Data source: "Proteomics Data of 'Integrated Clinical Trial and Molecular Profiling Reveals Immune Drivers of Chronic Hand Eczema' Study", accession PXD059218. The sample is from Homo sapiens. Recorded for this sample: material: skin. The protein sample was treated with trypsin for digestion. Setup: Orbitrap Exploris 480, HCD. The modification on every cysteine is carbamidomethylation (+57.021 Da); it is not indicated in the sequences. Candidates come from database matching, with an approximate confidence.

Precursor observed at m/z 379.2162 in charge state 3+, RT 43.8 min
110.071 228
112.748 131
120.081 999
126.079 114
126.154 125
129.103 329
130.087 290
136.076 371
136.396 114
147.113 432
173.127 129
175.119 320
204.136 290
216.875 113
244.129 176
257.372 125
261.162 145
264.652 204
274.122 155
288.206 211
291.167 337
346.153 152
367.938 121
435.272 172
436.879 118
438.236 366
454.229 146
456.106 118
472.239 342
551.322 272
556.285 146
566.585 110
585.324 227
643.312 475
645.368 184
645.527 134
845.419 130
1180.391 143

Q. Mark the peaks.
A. {"147.113": "y1", "204.136": "y2", "291.167": "y3", "438.236": "y4", "551.322": "y5", "244.129": "b2", "472.239": "b4", "585.324": "b5", "129.103": "y1-H2O", "130.087": "y1-NH3", "454.229": "b4-H2O", "261.162": "int(LF)", "120.081": "imm F"}

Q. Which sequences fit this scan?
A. KDDIILFSGK
Est. probability: 0.99

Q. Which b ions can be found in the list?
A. b2, b4 and b5.

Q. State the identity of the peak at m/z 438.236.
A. m/z: 438.236 | Ion: y4 | Description: the last 4 residues (FSGK), charge 1+

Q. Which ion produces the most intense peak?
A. Peak m/z 120.081 -> imm F: the immonium ion of phenylalanine.